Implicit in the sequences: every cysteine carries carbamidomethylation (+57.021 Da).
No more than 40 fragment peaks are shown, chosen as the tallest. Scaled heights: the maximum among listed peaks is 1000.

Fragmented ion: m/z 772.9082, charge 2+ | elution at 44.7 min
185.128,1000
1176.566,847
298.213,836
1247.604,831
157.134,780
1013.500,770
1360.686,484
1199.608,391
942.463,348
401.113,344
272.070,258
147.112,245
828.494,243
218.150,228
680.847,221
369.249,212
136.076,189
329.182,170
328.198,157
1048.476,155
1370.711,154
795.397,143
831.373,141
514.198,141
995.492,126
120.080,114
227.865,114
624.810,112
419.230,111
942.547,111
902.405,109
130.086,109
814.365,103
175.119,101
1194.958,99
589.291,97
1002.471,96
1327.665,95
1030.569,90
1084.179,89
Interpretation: ALLAYAFALAGDQAK plus a sodium ion in place of a proton (+21.982 Da), site not determined - highly likely, 90%
Observed mass: 1543.802 Da
Annotation:
147.112  y1+ +K
218.150  y2+ +A
795.397  y8+
942.463  y9+ +F
1013.500  y10+ +A
1176.566  y11+ +Y
1247.604  y12+ +A
1360.686  y13+ +L
680.847  y13++
185.128  b2+ +AL
298.213  b3+ +L
369.249  b4+ +A
1199.608  b12+
1327.665  b13+ +Q
130.086  y1-NH3+
328.198  y3-H2O+
329.182  y3-NH3+
995.492  y10-H2O+
157.134  a2+
419.230  internal LAYA
120.080  immonium F
136.076  immonium Y

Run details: Digestion was done with trypsin. Mass spectrometer used: Q Exactive.